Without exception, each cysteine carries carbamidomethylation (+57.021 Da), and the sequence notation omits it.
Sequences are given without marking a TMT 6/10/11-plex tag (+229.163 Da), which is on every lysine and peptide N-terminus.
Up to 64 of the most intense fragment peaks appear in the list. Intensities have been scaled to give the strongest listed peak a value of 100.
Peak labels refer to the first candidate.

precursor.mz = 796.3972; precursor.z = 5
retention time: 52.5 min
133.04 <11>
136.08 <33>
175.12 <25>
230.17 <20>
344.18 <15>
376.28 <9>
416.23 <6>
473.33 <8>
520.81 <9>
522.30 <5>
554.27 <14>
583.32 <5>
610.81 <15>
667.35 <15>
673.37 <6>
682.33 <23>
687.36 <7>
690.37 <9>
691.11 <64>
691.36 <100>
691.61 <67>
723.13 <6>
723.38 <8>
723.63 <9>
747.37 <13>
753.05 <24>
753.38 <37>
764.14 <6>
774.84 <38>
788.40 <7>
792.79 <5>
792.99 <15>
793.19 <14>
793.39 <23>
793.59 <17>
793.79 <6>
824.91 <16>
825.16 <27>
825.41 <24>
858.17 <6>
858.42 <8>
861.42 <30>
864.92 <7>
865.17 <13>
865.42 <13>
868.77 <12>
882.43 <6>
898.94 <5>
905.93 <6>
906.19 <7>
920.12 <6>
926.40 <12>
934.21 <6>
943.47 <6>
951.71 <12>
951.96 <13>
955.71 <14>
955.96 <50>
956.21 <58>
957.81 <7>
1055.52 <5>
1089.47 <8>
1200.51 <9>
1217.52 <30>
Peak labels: 175.12 [y(1)], 522.30 [y(4)], 682.33 [y(5)], 926.40 [y(7)], 1089.47 [y(8)], 1217.52 [y(9)], 943.47 [y(13)^2+], 753.05 [y(16)^3+], 882.43 [y(19)^3+], 920.12 [y(20)^3+], 957.81 [y(21)^3+], 416.23 [b(2)], 687.36 [b(4)], 344.18 [b(4)^2+], 554.27 [b(7)^2+], 610.81 [b(8)^2+], 667.35 [b(9)^2+], 747.37 [b(10)^2+], 861.42 [b(12)^2+], 1200.51 [y(9)-NH3], 792.79 [precursor-H2O^5+], 792.99 [precursor-NH3^5+], 133.04 [Imm-C(cam)], 136.08 [Imm-Y], 230.17 [intact tag], 753.38 [y(16)^3+ iso1], 793.19 [precursor-NH3^5+ iso1], 793.39 [precursor-NH3^5+ iso2], 793.59 [precursor-NH3^5+ iso3]
Ranked matches:
#1 ADRDQYELLCLDNTRKPVDQYEDCYLAR | 99%
Modifications: only the fixed ones | Elemental formula: C165[13C]8H271N45[15N]2O56S2 | Theoretical neutral mass: 3976.9453 Da | Precursor error: +1.1 ppm | Share of listed intensity explained: 41% | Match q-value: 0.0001 | From protein: Serotransferrin (Tf, Q921I1) | Protein positions: 237-264 | Species: Mus musculus

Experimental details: This sample is of Mus musculus origin. Conditions of this sample: strain: C57BL/6N; sex: male and female mixed in TMT set. Protease used: trypsin. How were the spectra acquired? On Orbitrap Exploris 240, using HCD.